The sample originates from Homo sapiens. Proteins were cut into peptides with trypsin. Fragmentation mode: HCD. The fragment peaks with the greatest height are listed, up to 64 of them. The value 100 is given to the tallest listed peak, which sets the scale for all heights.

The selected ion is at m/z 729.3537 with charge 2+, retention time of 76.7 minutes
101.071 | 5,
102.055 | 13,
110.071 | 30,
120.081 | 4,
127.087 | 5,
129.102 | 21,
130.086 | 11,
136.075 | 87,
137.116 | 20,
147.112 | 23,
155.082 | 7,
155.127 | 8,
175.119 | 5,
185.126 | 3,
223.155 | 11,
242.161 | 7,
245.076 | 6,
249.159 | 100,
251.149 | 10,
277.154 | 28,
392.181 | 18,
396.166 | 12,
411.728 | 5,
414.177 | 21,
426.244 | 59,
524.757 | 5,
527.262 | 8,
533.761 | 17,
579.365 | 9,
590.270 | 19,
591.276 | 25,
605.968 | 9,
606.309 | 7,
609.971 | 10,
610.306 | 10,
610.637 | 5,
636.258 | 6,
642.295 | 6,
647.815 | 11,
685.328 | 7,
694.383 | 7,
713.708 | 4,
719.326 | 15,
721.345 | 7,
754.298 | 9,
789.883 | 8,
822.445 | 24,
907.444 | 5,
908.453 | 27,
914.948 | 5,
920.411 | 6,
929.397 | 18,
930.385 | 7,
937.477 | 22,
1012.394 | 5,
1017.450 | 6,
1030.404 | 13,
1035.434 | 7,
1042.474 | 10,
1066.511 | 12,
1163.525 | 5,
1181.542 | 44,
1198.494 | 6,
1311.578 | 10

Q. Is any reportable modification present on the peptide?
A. Yes. Modification list: deamidation on N5.

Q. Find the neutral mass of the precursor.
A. From (m/z − 1.00728) × 2 we get 1456.693 Da.

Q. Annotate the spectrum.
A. 147.112 is y1 +K, 579.365 is y4 +RYI, 694.383 is y5 +D, 822.445 is y6 +Q, 411.728 is y6(2+), 937.477 is y7 +N(+0.98), 1066.511 is y8 +E, 533.761 is y8(2+), 1181.542 is y9 +D, 591.276 is y9(2+), 647.815 is y10(2+) +I, 277.154 is b2 +YI, 392.181 is b3 +D, 636.258 is b5 +EN(+0.98), 1035.434 is b8 +QDR, 1198.494 is b9 +Y, 1311.578 is b10 +I, 129.102 is y1-H2O, 130.086 is y1-NH3, 524.757 is y8-H2O(2+), 1163.525 is y9-H2O, 249.159 is a2, 245.076 is int(DE), 101.071 is immonium Q, 102.055 is immonium E, 136.075 is immonium Y

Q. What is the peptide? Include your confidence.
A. YIDEN(+0.98)QDRYIK
Match probability: 99%

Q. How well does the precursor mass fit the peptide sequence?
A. The m/z should be 729.3490 in theory, so the error is +6.5 ppm.

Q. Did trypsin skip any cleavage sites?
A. No cut occurred after R8, so the count is 1.

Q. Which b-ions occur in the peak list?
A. b2, b3, b5, b8, b9 and b10.